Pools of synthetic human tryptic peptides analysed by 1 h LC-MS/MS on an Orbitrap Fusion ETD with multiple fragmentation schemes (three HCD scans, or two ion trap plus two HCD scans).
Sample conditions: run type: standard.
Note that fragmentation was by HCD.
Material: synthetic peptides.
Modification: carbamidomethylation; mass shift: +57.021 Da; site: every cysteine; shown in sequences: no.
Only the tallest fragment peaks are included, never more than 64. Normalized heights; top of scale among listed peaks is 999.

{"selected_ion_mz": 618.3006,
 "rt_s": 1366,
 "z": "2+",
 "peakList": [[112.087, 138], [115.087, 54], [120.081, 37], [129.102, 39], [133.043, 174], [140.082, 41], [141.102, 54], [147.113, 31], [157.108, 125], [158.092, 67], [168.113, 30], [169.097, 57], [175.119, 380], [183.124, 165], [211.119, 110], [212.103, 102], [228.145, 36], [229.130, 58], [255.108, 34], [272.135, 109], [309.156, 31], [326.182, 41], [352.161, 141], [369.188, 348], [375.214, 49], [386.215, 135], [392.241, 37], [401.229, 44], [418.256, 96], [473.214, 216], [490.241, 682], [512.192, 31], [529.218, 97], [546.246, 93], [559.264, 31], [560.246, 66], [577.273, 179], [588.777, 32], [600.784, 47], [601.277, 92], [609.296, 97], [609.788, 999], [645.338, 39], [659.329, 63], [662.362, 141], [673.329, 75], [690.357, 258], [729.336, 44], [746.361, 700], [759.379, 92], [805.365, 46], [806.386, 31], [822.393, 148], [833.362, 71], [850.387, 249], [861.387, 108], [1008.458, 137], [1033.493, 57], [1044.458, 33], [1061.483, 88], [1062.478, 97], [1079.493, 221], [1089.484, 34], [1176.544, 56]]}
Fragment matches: 175.12: y1 +R, 386.22: y3 +PN, 546.25: y4 +C, 659.33: y5 +I, 746.36: y6 +S, 861.39: y7 +D, 1008.46: y8 +F, 1079.49: y9 +A, 228.15: b2 +RA, 375.21: b3 +F, 490.24: b4 +D, 577.27: b5 +S, 690.36: b6 +I, 850.39: b7 +C, 1061.48: b9 +PN, 157.11: y1-H2O, 158.09: y1-NH3, 272.14: y2-NH3, 369.19: y3-NH3, 529.22: y4-NH3, 729.34: y6-NH3, 211.12: b2-NH3, 473.21: b4-NH3, 559.26: b5-H2O, 560.25: b5-NH3, 673.33: b6-NH3, 833.36: b7-NH3, 1044.46: b9-NH3, 662.36: a6, 822.39: a7, 1033.49: a9, 609.30: prec-H2O++, 609.79: prec-NH3++, 212.10: internal PN, 112.09: R-NH3 immonium, 120.08: F immonium, 133.04: C(cam) immonium, 1062.48: b9 13C
Assignment: RAFDSICPNR
Match confidence: confident, 99%
Formula: C51H82N18O16S
Residues whose order the peaks leave open: P8-N9